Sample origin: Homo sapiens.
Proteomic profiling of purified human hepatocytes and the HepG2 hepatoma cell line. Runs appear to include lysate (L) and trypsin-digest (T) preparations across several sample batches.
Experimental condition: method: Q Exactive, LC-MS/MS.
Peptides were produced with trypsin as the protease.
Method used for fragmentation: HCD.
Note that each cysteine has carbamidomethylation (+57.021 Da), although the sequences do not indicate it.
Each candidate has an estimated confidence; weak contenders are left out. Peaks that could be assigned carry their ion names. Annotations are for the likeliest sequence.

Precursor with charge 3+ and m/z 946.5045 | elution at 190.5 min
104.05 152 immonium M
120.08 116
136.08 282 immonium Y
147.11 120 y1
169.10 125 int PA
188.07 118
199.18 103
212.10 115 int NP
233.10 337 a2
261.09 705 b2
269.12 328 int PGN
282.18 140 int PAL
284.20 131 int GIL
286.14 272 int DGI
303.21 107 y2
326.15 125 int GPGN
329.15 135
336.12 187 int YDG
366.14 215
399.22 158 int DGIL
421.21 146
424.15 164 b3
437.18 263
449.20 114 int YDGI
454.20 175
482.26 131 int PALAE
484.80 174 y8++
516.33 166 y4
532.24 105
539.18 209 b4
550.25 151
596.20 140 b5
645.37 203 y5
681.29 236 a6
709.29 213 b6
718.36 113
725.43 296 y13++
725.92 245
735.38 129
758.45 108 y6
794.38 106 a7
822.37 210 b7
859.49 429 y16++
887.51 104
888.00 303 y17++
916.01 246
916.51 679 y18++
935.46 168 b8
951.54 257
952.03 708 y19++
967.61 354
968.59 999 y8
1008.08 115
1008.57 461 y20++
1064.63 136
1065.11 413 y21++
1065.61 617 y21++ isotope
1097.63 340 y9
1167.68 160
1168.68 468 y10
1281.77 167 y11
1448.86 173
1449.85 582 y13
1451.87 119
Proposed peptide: MEYDGILIAGGPGNPALAEPLIQ[Deamidated]NVRK
Posterior probability: 90%
Also possible: MEYDGILIAGGPGNPALAEPLIQN[Deamidated]VRK (10%)
Modified residues: deamidation on Q23
Error: +4.4 ppm
Intensity explained: 77%
Observed mass: 2836.492 Da
Stretches of unproven order: M1-E2, P12-N14, P15-A16, P20-L21, N24-V25